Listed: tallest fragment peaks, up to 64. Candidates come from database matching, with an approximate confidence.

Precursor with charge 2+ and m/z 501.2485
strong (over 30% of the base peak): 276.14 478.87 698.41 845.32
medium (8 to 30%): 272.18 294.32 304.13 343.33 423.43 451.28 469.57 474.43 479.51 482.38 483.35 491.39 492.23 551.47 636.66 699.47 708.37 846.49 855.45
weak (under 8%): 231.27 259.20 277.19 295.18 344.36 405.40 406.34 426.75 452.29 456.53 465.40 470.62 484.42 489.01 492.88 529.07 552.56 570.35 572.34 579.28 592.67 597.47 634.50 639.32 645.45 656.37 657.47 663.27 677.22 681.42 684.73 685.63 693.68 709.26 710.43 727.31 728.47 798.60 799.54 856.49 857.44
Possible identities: {"(cam)-VFM(ox)QEFK": "probable"}
Elemental formula: C46H68N10O13S; Monoisotopic mass: 1000.4688 Da; Precursor mass error: +13.6 ppm; Matched intensity: 53%; Bond coverage: 6 of 6; Taxon: Mus musculus; Residues whose order the peaks leave open: none
Fragment matches:
- y(5), 698.41
- y(6), 845.32
- a(2) or y(4)(2+), 276.14
- b(5), 708.37
- y(2), 294.32
- y(5)+i, 699.47
- y(6)+i, 846.49
- y(3) or y(6)(2+), 423.43
- y(4), 551.47
- b(2), 304.13
- b(6), 855.45
- b(3), 451.28
- parent-18(2+), 492.23
- b(5)+i, 709.26
- b(6)+i, 856.49
- b(4), 579.28
- b(3)+i, 452.29
- y(5)-17, 681.42

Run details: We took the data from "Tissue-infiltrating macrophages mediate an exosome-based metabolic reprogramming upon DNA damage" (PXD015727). The biological source of the sample is Mus musculus. Sample conditions: run type: fraction series; material: bone marrow-derived macrophage conditioned medium; medium: serum-free medium; time: 24 hours culture; extract: SDS-PAGE gel slices, in-gel trypsin digest. Enzyme used for proteolysis: trypsin. Instrument: LTQ Orbitrap. MS2 resolution: low (0.5 m/z tolerance).